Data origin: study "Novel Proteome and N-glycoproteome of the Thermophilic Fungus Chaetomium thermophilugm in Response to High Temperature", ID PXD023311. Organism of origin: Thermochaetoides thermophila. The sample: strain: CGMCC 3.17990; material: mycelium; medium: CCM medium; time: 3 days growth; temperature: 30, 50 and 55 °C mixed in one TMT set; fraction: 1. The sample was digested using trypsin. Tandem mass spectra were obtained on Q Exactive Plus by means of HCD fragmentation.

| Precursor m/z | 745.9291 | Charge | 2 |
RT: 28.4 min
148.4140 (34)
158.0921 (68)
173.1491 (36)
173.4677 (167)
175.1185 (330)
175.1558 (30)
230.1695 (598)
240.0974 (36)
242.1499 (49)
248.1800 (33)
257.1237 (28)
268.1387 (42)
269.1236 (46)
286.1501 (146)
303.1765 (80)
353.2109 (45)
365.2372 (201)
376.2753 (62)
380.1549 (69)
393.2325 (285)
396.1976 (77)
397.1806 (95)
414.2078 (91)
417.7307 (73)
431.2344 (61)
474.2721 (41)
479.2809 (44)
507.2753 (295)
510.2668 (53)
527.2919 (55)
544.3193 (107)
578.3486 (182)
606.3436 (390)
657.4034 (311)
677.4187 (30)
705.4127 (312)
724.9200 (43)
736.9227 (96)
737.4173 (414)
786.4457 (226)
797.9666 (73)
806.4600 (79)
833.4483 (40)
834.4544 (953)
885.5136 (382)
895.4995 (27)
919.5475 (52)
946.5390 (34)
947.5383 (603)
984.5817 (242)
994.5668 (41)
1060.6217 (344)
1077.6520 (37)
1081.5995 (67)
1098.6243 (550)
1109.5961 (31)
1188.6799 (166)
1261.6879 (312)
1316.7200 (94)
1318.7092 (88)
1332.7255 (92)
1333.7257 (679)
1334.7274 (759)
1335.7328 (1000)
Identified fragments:
834.4544: b5+
947.5383: b6+
230.1695: whole tag
1098.6243: y9+
737.4173: precursor-NH3++
606.3436: b3+
885.5136: y7+
1060.6217: b7+
175.1185: y1+
705.4127: b4+
657.4034: y5+
507.2753: b2+
393.2325: b1+
984.5817: y8+
786.4457: y6+
365.2372: a1+
578.3486: a3+
1188.6799: b8+
286.1501: y2-NH3+
544.3193: y4+
736.9227: precursor-H2O++
414.2078: y3-NH3+
303.1765: y2+
806.4600: a5+
158.0921: y1-NH3+
1081.5995: y9-NH3+
431.2344: y3+
527.2919: y4-NH3+
919.5475: a6+
242.1499: int LQ
479.2809: a2+
677.4187: a4+
257.1237: int QQ
Peptide call: [TMT6plex]-YNVVEILQQR
Est. probability: 0.99
Not ruled out: none found
Mods: a TMT 6/10/11-plex tag on the N-terminus
Molecular formula: C64[13C]4H112N17[15N]O19
Calculated monoisotopic mass: 1489.8456 Da
Precursor mass error: -1.3 ppm
Backbone bonds with an ion: 9 of 9
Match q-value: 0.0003
Species: Chaetomium thermophilum
Precursor neutral mass: 1489.844 Da
Residues whose order the peaks leave open: none